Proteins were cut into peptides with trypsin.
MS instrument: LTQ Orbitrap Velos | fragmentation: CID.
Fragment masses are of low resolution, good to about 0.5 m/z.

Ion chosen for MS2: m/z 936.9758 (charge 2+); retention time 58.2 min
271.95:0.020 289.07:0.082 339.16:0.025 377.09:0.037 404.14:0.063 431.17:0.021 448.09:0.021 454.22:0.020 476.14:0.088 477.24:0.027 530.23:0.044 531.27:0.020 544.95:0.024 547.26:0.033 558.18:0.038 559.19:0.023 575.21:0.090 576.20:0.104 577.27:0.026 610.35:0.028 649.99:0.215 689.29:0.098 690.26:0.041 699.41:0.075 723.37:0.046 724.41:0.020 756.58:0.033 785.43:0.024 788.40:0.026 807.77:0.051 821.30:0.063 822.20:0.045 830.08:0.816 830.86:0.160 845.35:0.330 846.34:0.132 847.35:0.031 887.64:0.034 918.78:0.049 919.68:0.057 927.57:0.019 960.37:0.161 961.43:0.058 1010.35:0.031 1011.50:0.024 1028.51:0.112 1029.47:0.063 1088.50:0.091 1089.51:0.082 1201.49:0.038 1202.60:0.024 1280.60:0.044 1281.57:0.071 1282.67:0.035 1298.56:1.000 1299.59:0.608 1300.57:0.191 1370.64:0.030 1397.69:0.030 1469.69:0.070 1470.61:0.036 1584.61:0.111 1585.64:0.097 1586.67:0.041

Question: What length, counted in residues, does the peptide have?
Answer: 17 amino acid residues.

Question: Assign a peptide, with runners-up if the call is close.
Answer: VDFNVPIKDGVIGDDNR
Certainty: 99%

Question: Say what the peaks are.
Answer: y2 = 289.07, y3 = 404.14, a4 = 448.09, b4 = 476.14, b4 isotope = 477.24, y10(2+) = 544.95, a5 = 547.26, b5 = 575.21, y5 = 576.20, y5 isotope = 577.27, y12(2+) = 649.99, y6 = 689.29, y6 isotope = 690.26, y13(2+) = 699.41, y14(2+) = 756.58, b7 = 785.43, y7 = 788.40, y15(2+) = 830.08, y8 = 845.35, y8 isotope = 846.34, y9 = 960.37, y9 isotope = 961.43, b9 = 1028.51, b9 isotope = 1029.47, y10 = 1088.50, y11 = 1201.49, y11 isotope = 1202.60, y12-17 = 1281.57, y12-17 isotope = 1282.67, y12 = 1298.56, y12 isotope = 1299.59, y13 = 1397.69, b14 = 1469.69, b14 isotope = 1470.61, b15 = 1584.61, b15 isotope = 1585.64

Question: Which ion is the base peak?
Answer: The ion y12 gives the peak at m/z 1298.56; it corresponds to the last 12 residues (PIKDGVIGDDNR), charge 1+.